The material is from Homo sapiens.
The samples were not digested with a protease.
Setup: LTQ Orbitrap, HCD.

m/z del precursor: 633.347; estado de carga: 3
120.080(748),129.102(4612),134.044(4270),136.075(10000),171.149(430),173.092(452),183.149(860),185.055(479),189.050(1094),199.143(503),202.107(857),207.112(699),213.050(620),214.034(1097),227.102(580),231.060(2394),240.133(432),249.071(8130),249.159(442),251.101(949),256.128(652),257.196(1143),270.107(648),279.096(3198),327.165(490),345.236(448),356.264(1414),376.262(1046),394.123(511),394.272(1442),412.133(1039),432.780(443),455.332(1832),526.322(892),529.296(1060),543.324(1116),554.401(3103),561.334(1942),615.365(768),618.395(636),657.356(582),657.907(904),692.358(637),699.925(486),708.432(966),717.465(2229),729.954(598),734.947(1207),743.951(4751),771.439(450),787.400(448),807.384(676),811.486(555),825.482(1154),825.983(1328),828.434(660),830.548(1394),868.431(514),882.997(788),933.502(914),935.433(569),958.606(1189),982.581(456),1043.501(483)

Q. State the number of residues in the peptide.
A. 16 residues.

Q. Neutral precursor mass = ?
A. M = (m/z − 1.00728) × 3 = 1897.019 Da.

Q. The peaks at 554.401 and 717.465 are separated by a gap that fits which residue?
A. Gap of 163.064 observed, consistent with residue mass 163.063 for tyrosine (Y).

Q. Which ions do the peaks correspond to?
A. y1 +D = 134.044 | y2 +D = 249.071 | y3 +Y = 412.133 | b2 +KK = 257.196 | b2++ = 129.102 | b3 +V = 356.264 | b4 +V = 455.332 | b5 +V = 554.401 | b6 +Y = 717.465 | b7 +L = 830.548 | b8 +Q = 958.606 | b11++ +KLD = 657.907 | b12++ +T = 708.432 | b13++ +A = 743.951 | b14++ +Y = 825.482 | b15++ +D = 882.997 | y2-H2O = 231.060 | y3-H2O = 394.123 | b12-NH3++ = 699.925 | b13-H2O++ = 734.947 | internal VV-CO = 171.149 | internal TA = 173.092 | internal VV = 199.143 | internal YD-CO = 251.101 | internal YD = 279.096 | imm(Y) = 136.075 | b14++ 13C = 825.983

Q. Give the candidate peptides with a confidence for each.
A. KKVVVYLQKLDTAYDD
Match confidence: high
Lower-ranked matches: -

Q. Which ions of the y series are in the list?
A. y1, y2 and y3.

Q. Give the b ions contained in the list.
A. b2, b3, b4, b5, b6, b7, b8, b11, b12, b13, b14 and b15.

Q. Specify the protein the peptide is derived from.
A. Dipeptidyl peptidase 1 (CTSC, P53634), residues 62 to 77.